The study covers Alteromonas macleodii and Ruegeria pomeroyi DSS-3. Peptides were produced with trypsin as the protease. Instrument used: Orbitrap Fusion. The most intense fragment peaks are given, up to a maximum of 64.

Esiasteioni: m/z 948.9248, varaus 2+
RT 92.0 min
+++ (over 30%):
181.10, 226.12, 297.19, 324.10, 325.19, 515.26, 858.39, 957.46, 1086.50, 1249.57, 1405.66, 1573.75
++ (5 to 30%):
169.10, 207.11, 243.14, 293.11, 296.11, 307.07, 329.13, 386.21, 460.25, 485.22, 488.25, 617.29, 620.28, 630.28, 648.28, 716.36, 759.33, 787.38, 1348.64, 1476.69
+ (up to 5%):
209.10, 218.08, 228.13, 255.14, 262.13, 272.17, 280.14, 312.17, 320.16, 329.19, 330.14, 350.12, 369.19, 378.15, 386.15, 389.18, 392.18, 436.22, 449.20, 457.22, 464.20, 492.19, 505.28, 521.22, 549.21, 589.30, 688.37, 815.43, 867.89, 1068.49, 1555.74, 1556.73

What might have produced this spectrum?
{"YC(cam)PAGVYEVVEDEGGPR": "99%"}

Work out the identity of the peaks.
y2+ = 272.17, y3+ = 329.19, y4+ = 386.21, y5+ = 515.26, y6+ = 630.28, y7+ = 759.33, y8+ = 858.39, y9+ = 957.46, y10+ = 1086.50, y11+ = 1249.57, y12+ = 1348.64, y13+ = 1405.66, y14+ = 1476.69, y15+ = 1573.75, y15++ = 787.38, b2+ = 324.10, b4+ = 492.19, b5+ = 549.21, b6+ = 648.28, y2-NH3+ = 255.14, y3-NH3+ = 312.17, y4-NH3+ = 369.19, y10-H2O+ = 1068.49, y15-H2O+ = 1555.74, y15-NH3+ = 1556.73, a2+ = 296.11, a4+ = 464.20, a5+ = 521.22, a6+ = 620.28, int. PA = 169.10, int. PAG = 226.12, int. AGV = 228.13, int. YE = 293.11, int. GVY = 320.16, int. PAGV = 325.19, int. C(cam)PA = 329.13, int. C(cam)PAG = 386.15, int. VYE = 392.18, int. GVYE = 449.20, int. PAGVY = 488.25, int. PAGVYE = 617.29

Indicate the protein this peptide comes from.
Electron transfer flavoprotein-ubiquinone oxidoreductase (SPO0316, Q5LXA0, Ruegeria pomeroyi), residues 493 to 509.